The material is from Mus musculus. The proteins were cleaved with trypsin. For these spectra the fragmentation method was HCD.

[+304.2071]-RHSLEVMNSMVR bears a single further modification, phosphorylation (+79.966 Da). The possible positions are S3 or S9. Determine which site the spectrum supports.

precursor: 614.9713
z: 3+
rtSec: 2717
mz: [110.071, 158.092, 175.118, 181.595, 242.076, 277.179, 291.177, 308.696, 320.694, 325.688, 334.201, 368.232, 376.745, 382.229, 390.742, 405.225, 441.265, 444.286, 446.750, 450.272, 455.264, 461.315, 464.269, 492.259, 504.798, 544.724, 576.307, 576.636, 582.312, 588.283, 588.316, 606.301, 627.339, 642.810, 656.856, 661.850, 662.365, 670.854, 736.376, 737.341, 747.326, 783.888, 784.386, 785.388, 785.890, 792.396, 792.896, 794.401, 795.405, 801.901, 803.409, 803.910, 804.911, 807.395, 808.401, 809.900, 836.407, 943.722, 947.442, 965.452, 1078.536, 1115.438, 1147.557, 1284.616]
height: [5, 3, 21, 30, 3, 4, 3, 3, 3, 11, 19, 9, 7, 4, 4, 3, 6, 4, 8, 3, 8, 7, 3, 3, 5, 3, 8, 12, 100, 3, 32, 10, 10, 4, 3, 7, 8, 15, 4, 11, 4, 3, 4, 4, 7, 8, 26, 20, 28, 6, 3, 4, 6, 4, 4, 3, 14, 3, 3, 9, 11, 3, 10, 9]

The modification sits at S3, so the peptide is [+304.2071]-RHS[+79.9663]LEVMNSMVR. y6 at 737.341, y7 at 836.407 and y9 at 1078.536 can be explained by S3 but not by S9.

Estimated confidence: high
Explained peaks: precursor-H3PO4^3 (582.312), y1 (175.118), b3-H3PO4^2 (334.201), b9-H3PO4^2 (670.854), y7 (836.407), y6 (737.341), y9 (1078.536), b8-H3PO4^2 (627.339), y10-H3PO4 (1147.557), y5 (606.301), y11-H3PO4 (1284.616), y8 (965.452), b5-H3PO4^2 (455.264), b1 (461.315), imm(H) (110.071), b6-H3PO4^2 (504.798), y11-H3PO4^2 (642.810), b10-H3PO4^2 (736.376), b4-H3PO4^2 (390.742), y8-H2O (947.442), y1-NH3 (158.092), y4 (492.259), y3 (405.225), b2-NH3^2 (291.177)